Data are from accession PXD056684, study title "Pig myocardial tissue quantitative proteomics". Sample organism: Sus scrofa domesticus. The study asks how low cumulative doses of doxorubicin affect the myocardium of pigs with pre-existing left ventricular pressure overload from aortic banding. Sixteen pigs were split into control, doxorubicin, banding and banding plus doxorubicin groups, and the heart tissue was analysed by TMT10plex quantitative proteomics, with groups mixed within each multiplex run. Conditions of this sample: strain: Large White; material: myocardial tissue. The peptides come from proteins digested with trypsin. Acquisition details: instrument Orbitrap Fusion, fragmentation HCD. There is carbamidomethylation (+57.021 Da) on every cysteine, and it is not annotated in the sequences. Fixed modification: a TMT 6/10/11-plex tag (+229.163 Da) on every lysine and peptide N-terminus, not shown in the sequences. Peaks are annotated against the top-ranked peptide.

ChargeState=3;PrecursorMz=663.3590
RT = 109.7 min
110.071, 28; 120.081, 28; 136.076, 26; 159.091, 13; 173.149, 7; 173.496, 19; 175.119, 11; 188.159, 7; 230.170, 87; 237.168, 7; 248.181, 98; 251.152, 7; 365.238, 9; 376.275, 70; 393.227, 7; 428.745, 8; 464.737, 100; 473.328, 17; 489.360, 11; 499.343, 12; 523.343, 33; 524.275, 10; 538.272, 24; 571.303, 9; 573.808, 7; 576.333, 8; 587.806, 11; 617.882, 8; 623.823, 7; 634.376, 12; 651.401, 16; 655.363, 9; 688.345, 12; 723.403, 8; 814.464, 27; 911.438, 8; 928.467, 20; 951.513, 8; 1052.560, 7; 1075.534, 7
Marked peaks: 376.275 y1; 523.343 y2; 651.401 y3; 814.464 y4; 251.152 b2++; 928.467 b6; 464.737 b6++; 1075.534 b7; 538.272 b7++; 587.806 b8++; 634.376 y3-NH3; 571.303 b3-NH3; 911.438 b6-NH3; 120.081 imm F; 136.076 imm Y; 230.170 cleaved tag
ID: RDSPQDFVYQFK (0.99)
Modified residues: only the fixed ones
Chemical formula: C86[13C]8H140N20[15N]2O25
Mass error: -0.9 ppm
Bond coverage: 7 of 11
Source protein: MHC class II antigen (SLA-DQB1, A0A7R8NC20)
Observed mass: 1987.055 Da